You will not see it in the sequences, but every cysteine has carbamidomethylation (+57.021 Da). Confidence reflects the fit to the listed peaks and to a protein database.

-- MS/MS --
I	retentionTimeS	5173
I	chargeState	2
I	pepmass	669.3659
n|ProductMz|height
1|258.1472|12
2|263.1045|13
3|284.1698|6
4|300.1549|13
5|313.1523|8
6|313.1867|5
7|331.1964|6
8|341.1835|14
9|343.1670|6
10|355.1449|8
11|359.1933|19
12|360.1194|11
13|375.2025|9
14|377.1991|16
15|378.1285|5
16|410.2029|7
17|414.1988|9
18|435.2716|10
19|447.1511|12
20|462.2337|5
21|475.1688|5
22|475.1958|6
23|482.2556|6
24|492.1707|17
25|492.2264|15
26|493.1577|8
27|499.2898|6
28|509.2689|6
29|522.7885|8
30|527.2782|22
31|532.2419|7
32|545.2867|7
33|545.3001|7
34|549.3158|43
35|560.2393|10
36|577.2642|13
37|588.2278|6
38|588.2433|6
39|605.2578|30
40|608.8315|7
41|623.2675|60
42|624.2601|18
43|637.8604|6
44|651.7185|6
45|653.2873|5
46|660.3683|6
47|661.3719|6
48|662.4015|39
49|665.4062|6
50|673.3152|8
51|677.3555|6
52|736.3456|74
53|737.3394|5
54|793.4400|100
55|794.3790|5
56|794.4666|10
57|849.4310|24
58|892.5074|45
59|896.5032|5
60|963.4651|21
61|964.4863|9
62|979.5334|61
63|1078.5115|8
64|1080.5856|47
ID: SGLTSVMLNFLR - near certain
Explained intensity: 43%
Cleavages seen: 7 of 11
Assigned peaks: 258.1472 (b3); 331.1964 (a4); 341.1835 (b4-H2O); 359.1933 (b4); 375.2025 (internal-LNF); 435.2716 (y3); 527.2782 (b6-H2O); 545.2867 (b6); 549.3158 (y4); 660.3683 (precursor-H2O++); 662.4015 (y5); 793.4400 (y6); 892.5074 (y7); 979.5334 (y8); 1080.5856 (y9)

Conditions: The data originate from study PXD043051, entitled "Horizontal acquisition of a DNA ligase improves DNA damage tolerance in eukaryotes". The sample originates from Adineta vaga. Sample details: material: whole animal soluble protein extract. Proteins were subjected to digestion with trypsin. Data were collected on timsTOF Pro.